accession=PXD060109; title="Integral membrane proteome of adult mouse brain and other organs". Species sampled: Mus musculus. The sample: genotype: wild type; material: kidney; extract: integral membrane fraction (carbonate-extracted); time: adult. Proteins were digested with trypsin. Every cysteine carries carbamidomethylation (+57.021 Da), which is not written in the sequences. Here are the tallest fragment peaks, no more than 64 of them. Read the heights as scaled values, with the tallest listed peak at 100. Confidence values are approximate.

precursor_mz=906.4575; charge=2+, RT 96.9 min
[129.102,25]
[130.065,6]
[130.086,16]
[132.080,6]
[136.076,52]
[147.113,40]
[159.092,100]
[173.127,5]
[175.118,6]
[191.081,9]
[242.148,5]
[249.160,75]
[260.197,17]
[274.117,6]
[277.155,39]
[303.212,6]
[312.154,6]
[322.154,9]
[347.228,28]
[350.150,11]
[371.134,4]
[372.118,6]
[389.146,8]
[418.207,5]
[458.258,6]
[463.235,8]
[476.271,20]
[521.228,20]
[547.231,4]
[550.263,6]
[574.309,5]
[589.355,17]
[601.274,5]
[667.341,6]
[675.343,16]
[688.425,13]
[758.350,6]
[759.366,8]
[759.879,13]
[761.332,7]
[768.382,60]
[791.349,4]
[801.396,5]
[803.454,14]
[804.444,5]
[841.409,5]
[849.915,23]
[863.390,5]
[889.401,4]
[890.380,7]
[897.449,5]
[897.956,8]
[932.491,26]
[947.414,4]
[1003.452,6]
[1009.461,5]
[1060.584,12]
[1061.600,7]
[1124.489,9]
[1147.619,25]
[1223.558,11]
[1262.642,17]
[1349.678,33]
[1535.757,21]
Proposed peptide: IYWSDSKEDVIESIK [0.99]
Intensity explained: 82%; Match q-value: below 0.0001; Stretches of unproven order: none
Ions assigned: 129.102 [y1-H2O], 130.086 [y1-NH3], 136.076 [immonium Y], 147.113 [y1], 159.092 [immonium W], 249.160 [a2], 260.197 [y2], 274.117 [int. WS], 277.155 [b2], 322.154 [int. YW-CO], 347.228 [y3], 350.150 [int. YW], 371.134 [int. WSD-H2O], 389.146 [int. WSD], 458.258 [y4-H2O], 463.235 [b3], 476.271 [y4], 550.263 [b4], 574.309 [y10^2], 589.355 [y5], 675.343 [y12^2], 688.425 [y6], 768.382 [y13^2], 803.454 [y7], 849.915 [y14^2], 863.390 [b7-NH3], 897.449 [parent-H2O^2], 897.956 [parent-H2O^2+i], 932.491 [y8], 1009.461 [b8], 1060.584 [y9], 1124.489 [b9], 1147.619 [y10], 1223.558 [b10], 1262.642 [y11], 1349.678 [y12], 1535.757 [y13]